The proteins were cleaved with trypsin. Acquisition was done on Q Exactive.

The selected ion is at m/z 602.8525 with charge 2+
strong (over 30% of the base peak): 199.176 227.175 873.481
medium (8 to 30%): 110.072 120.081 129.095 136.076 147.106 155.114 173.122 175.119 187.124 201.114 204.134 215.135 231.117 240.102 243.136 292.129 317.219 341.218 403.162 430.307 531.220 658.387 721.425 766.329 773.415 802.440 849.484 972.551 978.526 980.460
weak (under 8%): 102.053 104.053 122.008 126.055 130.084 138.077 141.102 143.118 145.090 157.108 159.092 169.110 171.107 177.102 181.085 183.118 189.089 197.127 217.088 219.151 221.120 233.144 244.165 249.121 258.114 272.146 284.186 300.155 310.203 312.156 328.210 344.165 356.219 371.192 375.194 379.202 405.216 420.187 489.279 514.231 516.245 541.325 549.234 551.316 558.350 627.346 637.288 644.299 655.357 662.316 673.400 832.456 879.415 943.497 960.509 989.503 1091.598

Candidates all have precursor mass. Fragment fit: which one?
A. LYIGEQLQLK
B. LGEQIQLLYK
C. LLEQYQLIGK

Option: C; peptide: LLEQYQLIGK.

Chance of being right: 99%
Peak labels:
227.175 → b2
204.134 → y2
978.526 → y8
136.076 → Y immonium
317.219 → y3
721.425 → y6
849.484 → y7
430.307 → y4
960.509 → y8-H2O
832.456 → y7-NH3
356.219 → b3